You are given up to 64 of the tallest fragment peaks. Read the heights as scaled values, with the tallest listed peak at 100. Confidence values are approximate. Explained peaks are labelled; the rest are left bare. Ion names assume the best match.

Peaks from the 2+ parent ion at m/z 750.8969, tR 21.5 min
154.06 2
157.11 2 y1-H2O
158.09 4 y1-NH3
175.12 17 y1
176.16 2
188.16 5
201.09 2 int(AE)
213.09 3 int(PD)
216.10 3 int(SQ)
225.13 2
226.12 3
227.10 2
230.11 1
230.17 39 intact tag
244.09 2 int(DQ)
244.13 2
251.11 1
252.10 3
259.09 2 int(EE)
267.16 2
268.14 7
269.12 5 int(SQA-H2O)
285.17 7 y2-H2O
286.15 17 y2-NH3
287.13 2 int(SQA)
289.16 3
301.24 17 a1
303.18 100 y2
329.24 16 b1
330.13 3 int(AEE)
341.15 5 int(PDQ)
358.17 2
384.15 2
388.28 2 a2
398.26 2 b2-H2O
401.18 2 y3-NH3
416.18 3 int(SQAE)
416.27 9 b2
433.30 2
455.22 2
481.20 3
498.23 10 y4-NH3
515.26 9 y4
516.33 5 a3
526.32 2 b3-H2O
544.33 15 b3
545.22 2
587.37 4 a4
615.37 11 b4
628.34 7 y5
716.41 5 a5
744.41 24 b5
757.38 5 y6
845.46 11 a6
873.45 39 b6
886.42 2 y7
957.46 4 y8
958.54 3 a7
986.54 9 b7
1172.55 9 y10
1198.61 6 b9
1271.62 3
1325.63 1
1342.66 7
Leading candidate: (tmt)-VSQAEEIPDQR, probability 0.99
Precursor mass error: +0.6 ppm | Share of listed intensity explained: 88% | Bond coverage: 9 of 10 | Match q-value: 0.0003 | Organism: Rattus norvegicus | Observed mass: 1499.779 Da

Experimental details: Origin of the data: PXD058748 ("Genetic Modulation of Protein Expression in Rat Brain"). Species: Rattus norvegicus. Protease for the digest: trypsin. Note that the data were acquired on Orbitrap Fusion with HCD fragmentation.